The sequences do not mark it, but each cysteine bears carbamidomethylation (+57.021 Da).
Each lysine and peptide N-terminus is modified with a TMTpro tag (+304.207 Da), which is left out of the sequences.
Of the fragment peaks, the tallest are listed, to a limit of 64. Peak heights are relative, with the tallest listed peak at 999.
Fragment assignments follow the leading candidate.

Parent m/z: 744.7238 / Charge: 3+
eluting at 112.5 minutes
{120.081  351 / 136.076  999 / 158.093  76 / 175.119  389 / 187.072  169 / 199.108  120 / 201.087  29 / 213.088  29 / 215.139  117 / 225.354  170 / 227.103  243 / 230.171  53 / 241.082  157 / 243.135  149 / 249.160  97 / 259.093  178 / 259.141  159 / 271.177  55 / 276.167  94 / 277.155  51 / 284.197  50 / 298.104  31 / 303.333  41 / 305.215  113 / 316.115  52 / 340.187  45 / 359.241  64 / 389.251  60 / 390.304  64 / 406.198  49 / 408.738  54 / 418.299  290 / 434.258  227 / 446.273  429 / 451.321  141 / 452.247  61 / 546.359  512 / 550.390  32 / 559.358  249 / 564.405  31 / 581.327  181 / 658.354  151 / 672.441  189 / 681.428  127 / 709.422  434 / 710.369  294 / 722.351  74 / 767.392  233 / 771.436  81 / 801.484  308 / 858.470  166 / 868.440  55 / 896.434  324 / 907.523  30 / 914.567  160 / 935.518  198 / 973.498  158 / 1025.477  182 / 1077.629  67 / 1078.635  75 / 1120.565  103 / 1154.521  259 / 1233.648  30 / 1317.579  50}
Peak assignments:
136.076 Imm-Y
446.273 y4
175.119 y1
120.081 Imm-F
896.434 b5
801.484 y7
710.369 b3
1154.521 b7
559.358 y5
767.392 b4
434.258 b1
672.441 y6
1025.477 b6
581.327 b2
259.093 int(EE)
187.072 int(EG)
914.567 y8
259.141 y2-NH3
241.082 int(EE-H2O)
243.135 int(LE)
215.139 int(IT)
305.215 intact tag
249.160 int(YL-CO)
276.167 y2
158.093 y1-NH3
1078.635 y9 M+1
1077.629 y9
389.251 y3
868.440 a5
271.177 y5-H2O++
316.115 int(EGE)
277.155 int(YL)
1317.579 b8
284.197 int(ILG)
406.198 int(EYL)
298.104 int(EGE-H2O)
Peptide candidates:
1. EFEGEEEYLEILGITR via the M+1 peak: 90%
Formula: C94[13C]7H156N20[15N]2O34; Calculated mass: 2230.1330 Da; Bonds covered: 15 of 15; Observed mass: 2231.150 Da (M+1 peak)

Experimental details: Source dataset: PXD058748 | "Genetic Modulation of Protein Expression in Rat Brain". This sample is of Rattus norvegicus origin. Sample conditions: material: whole brain. Protein digestion was performed with trypsin. MS2 spectra: HCD, acquired on Orbitrap Fusion.